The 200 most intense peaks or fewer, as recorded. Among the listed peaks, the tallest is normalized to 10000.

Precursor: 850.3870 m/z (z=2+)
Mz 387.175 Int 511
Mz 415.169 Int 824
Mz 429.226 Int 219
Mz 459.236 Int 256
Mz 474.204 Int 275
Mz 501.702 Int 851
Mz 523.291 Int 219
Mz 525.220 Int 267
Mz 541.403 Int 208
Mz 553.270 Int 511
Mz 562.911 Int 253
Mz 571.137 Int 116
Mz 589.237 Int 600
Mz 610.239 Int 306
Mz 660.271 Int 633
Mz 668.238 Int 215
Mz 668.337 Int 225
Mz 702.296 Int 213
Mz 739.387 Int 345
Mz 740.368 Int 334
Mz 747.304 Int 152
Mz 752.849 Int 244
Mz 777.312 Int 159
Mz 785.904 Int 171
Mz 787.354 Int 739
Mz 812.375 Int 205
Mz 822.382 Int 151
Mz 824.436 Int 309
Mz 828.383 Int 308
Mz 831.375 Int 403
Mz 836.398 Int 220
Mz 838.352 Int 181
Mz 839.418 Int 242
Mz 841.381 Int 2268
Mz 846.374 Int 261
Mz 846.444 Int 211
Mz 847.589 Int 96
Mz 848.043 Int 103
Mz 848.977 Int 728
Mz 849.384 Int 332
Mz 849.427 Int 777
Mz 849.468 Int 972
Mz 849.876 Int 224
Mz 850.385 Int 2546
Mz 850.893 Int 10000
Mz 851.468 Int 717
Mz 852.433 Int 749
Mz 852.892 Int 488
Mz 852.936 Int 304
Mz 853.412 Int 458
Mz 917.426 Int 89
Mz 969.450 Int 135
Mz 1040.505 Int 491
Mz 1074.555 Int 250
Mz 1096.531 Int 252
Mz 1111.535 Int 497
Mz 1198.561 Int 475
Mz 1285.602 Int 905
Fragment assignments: 553.270 y4 | 1040.505 y9 | 1111.535 y10 | 1198.561 y11 | 1285.602 y12 | 415.169 b4 | 589.237 b6 | 660.271 b7 | 747.304 b8 | 846.374 b9 | 836.398 y7-H2O | 387.175 a4 | 841.381 p-H2O++ | 850.385 p++
Suggested sequence: YGGHSSASVDSVYQSR
Probability: 99%
Modifications: none | Error: -0.2 ppm | Matched intensity: 31% | Cleavages seen: 7 of 15 | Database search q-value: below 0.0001 | Precursor neutral mass: 1698.759 Da

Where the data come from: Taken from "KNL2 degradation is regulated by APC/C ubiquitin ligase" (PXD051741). The biological source of the sample is Arabidopsis thaliana. The study asks how the kinetochore protein KNL2 is degraded in Arabidopsis and tests the role of the APC/C ubiquitin ligase. Tagged KNL2 was affinity-purified from Arabidopsis suspension cells, and the co-purified proteins were identified by gel-based LC-MS/MS to find interaction partners, including ubiquitin-pathway proteins. Protease for the digest: trypsin. The peptides were measured on maXis.